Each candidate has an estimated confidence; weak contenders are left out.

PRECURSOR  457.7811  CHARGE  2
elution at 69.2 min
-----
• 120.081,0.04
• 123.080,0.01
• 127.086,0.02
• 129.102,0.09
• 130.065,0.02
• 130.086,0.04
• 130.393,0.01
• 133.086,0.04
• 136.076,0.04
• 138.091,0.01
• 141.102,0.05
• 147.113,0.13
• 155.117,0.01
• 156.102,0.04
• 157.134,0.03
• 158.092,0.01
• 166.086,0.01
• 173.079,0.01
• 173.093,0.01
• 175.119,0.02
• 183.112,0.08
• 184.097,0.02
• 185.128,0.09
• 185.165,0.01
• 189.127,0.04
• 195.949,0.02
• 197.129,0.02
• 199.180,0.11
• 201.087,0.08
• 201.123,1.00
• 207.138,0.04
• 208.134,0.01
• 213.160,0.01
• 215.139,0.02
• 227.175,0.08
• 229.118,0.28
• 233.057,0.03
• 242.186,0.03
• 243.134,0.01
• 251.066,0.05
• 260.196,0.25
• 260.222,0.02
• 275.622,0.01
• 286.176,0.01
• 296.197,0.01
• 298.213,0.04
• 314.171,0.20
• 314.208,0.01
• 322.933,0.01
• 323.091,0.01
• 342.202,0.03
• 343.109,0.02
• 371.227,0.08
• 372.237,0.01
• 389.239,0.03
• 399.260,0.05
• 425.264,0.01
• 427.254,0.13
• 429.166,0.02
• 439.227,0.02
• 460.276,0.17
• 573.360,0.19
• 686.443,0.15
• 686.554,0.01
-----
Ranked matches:
  DLLLAEIK	almost certain
Elemental formula: C42H75N9O13; Error: -0.9 ppm; Explained intensity: 79%; Bonds covered: 6 of 7; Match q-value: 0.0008; From protein: Long-chain-fatty-acid--CoA ligase (PTSG_12629, F2UHL0); Residues: 587-594; Measured neutral mass: 913.548 Da; Residues whose order the peaks leave open: D1-L2
Peak identities:
y1-H2O	129.102
y1-NH3	130.086
y1	147.113
int. LA-CO	157.134
int. AE-CO	173.093
int. LA	185.128
int. LL-CO	199.180
int. AE	201.087
a2	201.123
int. EI-CO	215.139
int. LL	227.175
b2	229.118
y2-H2O	242.186
int. EI	243.134
y2	260.196
int. LLA	298.213
int. LAE	314.171
a3	314.208
b3	342.202
y3-H2O	371.227
y3	389.239
int. LLAE	427.254
y4	460.276
y5	573.360
y6	686.443

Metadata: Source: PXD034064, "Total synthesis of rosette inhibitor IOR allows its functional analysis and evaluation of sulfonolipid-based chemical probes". Proteins were cut into peptides with trypsin.